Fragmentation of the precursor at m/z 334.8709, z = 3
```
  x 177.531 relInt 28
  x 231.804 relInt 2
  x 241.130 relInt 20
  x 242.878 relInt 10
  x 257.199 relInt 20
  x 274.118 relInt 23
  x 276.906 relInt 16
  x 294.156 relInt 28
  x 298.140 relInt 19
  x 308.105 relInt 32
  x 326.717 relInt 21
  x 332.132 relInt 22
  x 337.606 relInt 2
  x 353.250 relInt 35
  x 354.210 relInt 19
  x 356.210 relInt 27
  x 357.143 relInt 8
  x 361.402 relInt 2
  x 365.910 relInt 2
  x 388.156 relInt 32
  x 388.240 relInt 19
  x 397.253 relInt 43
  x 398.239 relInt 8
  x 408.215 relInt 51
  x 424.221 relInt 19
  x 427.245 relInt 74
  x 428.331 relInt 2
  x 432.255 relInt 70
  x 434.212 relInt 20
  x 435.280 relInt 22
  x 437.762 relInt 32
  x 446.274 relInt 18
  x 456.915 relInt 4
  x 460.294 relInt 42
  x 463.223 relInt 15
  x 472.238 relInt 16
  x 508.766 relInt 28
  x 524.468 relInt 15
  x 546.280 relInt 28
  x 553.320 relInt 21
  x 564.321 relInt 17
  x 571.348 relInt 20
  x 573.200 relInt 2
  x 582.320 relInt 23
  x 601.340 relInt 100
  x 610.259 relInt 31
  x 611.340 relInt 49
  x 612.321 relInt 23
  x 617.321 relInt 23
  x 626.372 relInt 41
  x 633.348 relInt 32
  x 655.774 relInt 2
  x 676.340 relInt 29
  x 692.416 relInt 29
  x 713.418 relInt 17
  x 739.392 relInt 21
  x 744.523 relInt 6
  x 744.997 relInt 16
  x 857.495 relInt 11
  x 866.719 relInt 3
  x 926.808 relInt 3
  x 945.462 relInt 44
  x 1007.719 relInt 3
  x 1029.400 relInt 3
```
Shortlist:
* KKINSWVK [low, 60%]
* none of these [low, 40%]
Observed mass: 1001.591 Da
Assignments: b2 at 257.199 | b3-NH3 at 353.250 | y3 at 432.255 | y7 2+ at 437.762 | b5 at 571.348 | y5 at 633.348 | y7-NH3 at 857.495

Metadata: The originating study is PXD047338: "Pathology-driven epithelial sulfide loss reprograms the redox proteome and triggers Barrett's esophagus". Sample from Homo sapiens. Recorded for this sample: material: esophageal biopsy. The peptides result from digestion with trypsin. Spectrometer: timsTOF Pro 2.